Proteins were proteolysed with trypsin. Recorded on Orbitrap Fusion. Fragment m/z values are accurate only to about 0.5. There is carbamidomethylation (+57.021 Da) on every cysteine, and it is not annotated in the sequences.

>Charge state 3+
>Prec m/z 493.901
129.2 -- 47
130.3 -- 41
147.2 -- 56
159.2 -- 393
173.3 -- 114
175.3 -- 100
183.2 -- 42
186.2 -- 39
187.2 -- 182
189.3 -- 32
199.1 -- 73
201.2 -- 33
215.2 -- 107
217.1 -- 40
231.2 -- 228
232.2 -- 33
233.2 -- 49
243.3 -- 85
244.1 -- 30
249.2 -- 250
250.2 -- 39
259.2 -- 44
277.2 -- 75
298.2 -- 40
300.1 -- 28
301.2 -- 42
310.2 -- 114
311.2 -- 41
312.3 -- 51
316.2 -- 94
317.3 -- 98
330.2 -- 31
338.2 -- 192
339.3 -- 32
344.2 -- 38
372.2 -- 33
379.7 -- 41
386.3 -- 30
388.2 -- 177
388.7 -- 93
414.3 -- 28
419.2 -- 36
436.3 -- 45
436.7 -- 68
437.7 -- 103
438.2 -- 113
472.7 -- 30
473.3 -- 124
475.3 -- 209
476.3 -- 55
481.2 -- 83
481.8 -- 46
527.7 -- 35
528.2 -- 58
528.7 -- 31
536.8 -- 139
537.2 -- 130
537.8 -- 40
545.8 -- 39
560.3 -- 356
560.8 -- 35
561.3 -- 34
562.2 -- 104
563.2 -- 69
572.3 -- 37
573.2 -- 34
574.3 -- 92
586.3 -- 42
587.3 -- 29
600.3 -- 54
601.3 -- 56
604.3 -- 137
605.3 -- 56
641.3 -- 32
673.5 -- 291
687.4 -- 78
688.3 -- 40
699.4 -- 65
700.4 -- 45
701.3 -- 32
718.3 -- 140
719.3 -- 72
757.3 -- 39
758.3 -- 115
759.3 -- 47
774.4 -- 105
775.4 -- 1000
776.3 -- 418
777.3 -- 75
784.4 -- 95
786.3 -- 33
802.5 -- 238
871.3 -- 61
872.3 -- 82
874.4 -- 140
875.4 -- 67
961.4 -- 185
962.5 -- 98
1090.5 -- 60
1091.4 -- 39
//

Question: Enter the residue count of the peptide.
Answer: Peptide length = 12 residues.

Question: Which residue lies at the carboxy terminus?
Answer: Arginine (R).

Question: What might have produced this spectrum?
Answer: EFIESVGNEHYR
Confidence in the match: secure, 99%

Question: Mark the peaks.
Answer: 775.4 [y6] | 776.3 [y6 13C] | 249.2 [a2] | 475.3 [y3] | 338.2 [y2] | 961.4 [y8] | 388.2 [y6++] | 718.3 [y5] | 874.4 [y7] | 536.8 [y9-H2O++] | 604.3 [y4] | 758.3 [y6-NH3] | 438.2 [y7++] | 175.3 [y1] | 962.5 [y8 13C] | 481.2 [y8++] | 687.4 [b6-H2O] | 277.2 [b2] | 719.3 [y5 13C] | 875.4 [y7 13C] | 1090.5 [y9] | 605.3 [y4 13C] | 476.3 [y3 13C] | 759.3 [y6-NH3 13C] | 586.3 [y4-H2O] | 688.3 [b6-H2O 13C] | 1091.4 [y9 13C] | 545.8 [y9++] | 372.2 [b3-H2O]

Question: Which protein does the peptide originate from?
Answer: Uncharacterized protein (Tery_2341, Q112L3), residues 121 to 132.

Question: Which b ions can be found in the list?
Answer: b2.